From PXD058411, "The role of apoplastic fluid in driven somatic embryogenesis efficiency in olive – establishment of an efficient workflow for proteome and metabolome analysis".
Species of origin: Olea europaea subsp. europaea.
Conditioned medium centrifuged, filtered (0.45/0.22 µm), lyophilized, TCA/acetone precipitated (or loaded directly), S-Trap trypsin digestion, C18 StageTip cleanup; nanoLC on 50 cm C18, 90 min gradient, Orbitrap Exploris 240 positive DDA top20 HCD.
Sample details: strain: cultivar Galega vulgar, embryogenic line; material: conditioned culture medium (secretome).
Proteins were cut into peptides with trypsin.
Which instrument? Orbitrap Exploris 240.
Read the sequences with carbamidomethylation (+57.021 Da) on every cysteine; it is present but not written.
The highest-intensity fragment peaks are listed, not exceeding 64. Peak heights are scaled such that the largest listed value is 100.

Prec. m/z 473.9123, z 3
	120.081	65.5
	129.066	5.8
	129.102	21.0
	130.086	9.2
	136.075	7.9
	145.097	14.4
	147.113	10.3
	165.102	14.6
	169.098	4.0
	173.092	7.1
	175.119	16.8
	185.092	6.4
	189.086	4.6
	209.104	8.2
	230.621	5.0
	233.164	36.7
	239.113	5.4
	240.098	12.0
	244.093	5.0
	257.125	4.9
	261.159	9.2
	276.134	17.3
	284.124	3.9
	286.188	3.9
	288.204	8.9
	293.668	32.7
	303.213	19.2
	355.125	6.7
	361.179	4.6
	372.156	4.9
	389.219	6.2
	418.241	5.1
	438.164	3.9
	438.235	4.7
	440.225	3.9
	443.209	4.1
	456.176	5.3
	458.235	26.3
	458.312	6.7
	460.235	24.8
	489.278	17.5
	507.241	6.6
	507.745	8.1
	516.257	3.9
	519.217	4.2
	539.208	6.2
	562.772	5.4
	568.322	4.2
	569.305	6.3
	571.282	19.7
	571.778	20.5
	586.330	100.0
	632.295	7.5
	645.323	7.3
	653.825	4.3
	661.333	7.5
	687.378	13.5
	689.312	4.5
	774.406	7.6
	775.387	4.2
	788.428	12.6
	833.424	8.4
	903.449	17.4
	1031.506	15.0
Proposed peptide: IFQQDTTPADRK
Confidence: 0.99
Lower-ranked matches: nothing close
Theoretical neutral mass: 1418.7154 Da | Precursor mass error: -0.2 ppm | Explained intensity: 66% | Bond coverage: 11 of 11 | Order not shown by the fragments: none
Marked peaks:
	120.081	65.5 <imm(F)>
	129.066	5.8 <none>
	129.102	21.0 <y1-H2O>
	130.086	9.2 <y1-NH3>
	136.075	7.9 <none>
	145.097	14.4 <none>
	147.113	10.3 <y1>
	165.102	14.6 <none>
	169.098	4.0 <internal PA>
	173.092	7.1 <none>
	175.119	16.8 <none>
	185.092	6.4 <none>
	189.086	4.6 <none>
	209.104	8.2 <none>
	230.621	5.0 <none>
	233.164	36.7 <a2>
	239.113	5.4 <none>
	240.098	12.0 <none>
	244.093	5.0 <internal QD>
	257.125	4.9 <internal QQ>
	261.159	9.2 <b2>
	276.134	17.3 <internal FQ>
	284.124	3.9 <internal PAD>
	286.188	3.9 <y2-NH3>
	288.204	8.9 <none>
	293.668	32.7 <y5++>
	303.213	19.2 <y2>
	355.125	6.7 <none>
	361.179	4.6 <none>
	372.156	4.9 <none>
	389.219	6.2 <b3>
	418.241	5.1 <y3>
	438.164	3.9 <none>
	438.235	4.7 <none>
	440.225	3.9 <internal PADR>
	443.209	4.1 <none>
	456.176	5.3 <none>
	458.235	26.3 <none>
	458.312	6.7 <none>
	460.235	24.8 <none>
	489.278	17.5 <y4>
	507.241	6.6 <none>
	507.745	8.1 <y9-NH3++>
	516.257	3.9 <y9++>
	519.217	4.2 <internal FQQD>
	539.208	6.2 <none>
	562.772	5.4 <none>
	568.322	4.2 <y5-H2O>
	569.305	6.3 <y5-NH3>
	571.282	19.7 <y10-H2O++>
	571.778	20.5 <y10-NH3++>
	586.330	100.0 <y5>
	632.295	7.5 <b5>
	645.323	7.3 <none>
	653.825	4.3 <y11++>
	661.333	7.5 <none>
	687.378	13.5 <y6>
	689.312	4.5 <none>
	774.406	7.6 <none>
	775.387	4.2 <none>
	788.428	12.6 <y7>
	833.424	8.4 <none>
	903.449	17.4 <y8>
	1031.506	15.0 <y9>